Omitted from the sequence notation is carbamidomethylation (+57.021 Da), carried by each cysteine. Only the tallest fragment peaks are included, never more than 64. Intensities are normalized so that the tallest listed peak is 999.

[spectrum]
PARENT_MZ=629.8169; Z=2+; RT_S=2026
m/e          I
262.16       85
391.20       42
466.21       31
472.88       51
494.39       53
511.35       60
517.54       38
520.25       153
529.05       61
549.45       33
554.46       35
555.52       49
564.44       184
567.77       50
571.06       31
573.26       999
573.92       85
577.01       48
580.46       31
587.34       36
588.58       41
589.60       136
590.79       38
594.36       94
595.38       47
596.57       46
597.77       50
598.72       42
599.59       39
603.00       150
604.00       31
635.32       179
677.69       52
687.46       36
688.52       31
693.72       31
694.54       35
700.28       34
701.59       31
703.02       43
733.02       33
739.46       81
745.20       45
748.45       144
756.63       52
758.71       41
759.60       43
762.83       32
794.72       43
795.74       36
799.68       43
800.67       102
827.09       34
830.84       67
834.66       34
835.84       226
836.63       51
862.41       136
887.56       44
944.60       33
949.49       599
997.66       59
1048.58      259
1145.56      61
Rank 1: IPVSNLDEESR
Posterior probability: 99%
Could also be: none
Molecular formula: C52H87N15O21; Explained intensity: 55%
Interpreted peaks:
y2 262.16
y3 391.20
b5-NH3 494.39
b5 511.35
y4 520.25
y10-H2O 2+ 564.44
y10 2+ 573.26
y5 635.32
b7 739.46
y6 748.45
y7 862.41
y8 949.49
b9 997.66
y9 1048.58
y10 1145.56

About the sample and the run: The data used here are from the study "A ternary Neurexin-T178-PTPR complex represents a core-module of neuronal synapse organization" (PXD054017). The study's record names Mus musculus and Rattus norvegicus. Proteolysis was carried out with trypsin. Low-resolution MS/MS; allow 0.5 m/z on fragment masses.